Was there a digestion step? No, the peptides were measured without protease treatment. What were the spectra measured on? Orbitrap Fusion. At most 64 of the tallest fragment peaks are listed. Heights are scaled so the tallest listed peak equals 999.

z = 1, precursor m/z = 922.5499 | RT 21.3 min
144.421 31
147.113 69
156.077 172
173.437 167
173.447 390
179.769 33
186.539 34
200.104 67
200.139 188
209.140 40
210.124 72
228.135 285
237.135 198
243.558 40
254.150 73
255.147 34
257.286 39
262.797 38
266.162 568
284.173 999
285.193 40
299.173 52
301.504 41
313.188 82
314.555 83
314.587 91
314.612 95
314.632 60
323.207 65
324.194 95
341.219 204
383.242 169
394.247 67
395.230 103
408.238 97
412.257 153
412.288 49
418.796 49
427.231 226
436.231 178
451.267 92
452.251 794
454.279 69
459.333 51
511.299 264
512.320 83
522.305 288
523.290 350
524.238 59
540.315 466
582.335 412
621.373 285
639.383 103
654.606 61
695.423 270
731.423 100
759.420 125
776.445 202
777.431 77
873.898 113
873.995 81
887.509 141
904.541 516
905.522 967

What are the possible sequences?
QVIAGAVHK
Confidence in the match: very high, 99%
Next best: n/a

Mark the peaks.
y1	147.113
int(AGA)	200.104
a2	200.139
int(VH-CO)	209.140
b2	228.135
int(VH)	237.135
y2-H2O	266.162
y2	284.173
int(AGAV)	299.173
int(IAGA)	313.188
b3	341.219
y3	383.242
b4-H2O	394.247
b4-NH3	395.230
b4	412.257
b5-H2O	451.267
b5-NH3	452.251
y4	454.279
y5	511.299
a6	512.320
b6-H2O	522.305
b6-NH3	523.290
b6	540.315
y6	582.335
b7-H2O	621.373
b7	639.383
y7	695.423
b8-NH3	759.420
b8	776.445
prec-H2O	904.541
prec-NH3	905.522

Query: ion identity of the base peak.
m/z 284.173 is labelled y2, which refers to the last 2 residues (HK), charge 1+.

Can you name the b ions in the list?
b2, b3, b4, b6, b7 and b8.

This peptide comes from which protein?
Modulator of apoptosis 1 (MOAP1, Q96BY2), residues 297 to 305.

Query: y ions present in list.
y1, y2, y3, y4, y5, y6 and y7.